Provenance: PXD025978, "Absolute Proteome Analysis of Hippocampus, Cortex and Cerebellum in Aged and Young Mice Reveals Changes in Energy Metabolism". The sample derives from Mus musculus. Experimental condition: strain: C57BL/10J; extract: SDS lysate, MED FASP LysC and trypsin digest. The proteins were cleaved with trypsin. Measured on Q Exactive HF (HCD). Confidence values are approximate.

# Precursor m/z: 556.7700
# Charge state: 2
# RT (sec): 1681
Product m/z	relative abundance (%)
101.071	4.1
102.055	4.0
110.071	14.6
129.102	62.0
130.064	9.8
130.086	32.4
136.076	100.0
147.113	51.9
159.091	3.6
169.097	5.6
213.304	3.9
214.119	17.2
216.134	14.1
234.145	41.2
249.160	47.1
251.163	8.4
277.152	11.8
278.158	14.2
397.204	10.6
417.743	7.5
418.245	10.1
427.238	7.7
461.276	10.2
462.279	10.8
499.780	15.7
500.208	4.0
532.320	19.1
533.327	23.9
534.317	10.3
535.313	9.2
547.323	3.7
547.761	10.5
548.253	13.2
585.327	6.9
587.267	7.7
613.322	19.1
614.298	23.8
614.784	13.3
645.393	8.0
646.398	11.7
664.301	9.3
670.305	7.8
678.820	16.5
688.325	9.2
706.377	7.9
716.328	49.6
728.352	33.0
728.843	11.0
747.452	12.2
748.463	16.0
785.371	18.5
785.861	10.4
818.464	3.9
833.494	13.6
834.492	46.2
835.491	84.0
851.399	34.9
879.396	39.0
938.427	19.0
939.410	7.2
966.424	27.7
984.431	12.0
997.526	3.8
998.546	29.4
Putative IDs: {"RAQAWCYSK": 0.99}
Mods: none
Mass error: +1.9 ppm
Intensity explained: 46%
Bonds covered: 5 of 8
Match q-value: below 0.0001
Precursor neutral mass: 1111.525 Da
Residues whose order the peaks leave open: R1-A4
Peak identities:
y1 147.11
y2 234.15
y3 397.20
y4 500.21
b4 427.24
b5 613.32
b6 716.33
b7 879.40
b8 966.42
y1-H2O 129.10
y1-NH3 130.09
y2-H2O 216.13
y8-H2O 938.43
y8-NH3 939.41
a5 585.33
a7 851.40
precursor-H2O 2+ 547.76
precursor-NH3 2+ 548.25
immonium Q 101.07
immonium Y 136.08
immonium W 159.09